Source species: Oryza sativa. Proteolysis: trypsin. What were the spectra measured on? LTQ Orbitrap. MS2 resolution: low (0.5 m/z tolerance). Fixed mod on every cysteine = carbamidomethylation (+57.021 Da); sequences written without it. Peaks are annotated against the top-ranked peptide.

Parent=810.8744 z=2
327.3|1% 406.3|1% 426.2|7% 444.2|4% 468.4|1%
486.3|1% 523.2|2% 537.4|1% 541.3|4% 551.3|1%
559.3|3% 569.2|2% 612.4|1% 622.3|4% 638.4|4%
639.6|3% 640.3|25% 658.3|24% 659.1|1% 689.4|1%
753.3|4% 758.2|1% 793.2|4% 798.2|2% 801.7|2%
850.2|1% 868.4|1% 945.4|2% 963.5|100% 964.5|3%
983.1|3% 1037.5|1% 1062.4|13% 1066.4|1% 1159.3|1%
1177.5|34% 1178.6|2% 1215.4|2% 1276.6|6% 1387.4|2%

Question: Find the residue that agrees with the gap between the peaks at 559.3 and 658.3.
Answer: The interval measures 99.0 and matches valine (V), residue mass 99.1.

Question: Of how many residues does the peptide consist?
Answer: Its length is 16 residues.

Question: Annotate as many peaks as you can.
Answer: 638.4 (y6); 753.3 (y7 +D); 963.5 (y9 +PL); 1062.4 (y10 +V); 1177.5 (y11 +D); 1276.6 (y12 +V); 444.2 (b5); 559.3 (b6 +D); 658.3 (b7 +V); 868.4 (b9 +PL); 945.4 (y9-H2O); 426.2 (b5-H2O); 541.3 (b6-H2O); 640.3 (b7-H2O); 1066.4 (b11-H2O); 659.1 (b7 iso1); 964.5 (y9 iso1); 1178.6 (y11 iso1)

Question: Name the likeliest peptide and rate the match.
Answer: {"GDATVDVPLDTMGDSK": "near certain"}

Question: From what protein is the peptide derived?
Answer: Secretory carrier-associated membrane protein 6 (SCAMP6, Q0JAI9), residues 49 to 64.

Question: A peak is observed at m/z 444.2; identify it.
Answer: The ion b5 gives the peak at m/z 444.2; it corresponds to the first 5 residues (GDATV), charge 1+.

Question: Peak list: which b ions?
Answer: b5, b6, b7 and b9.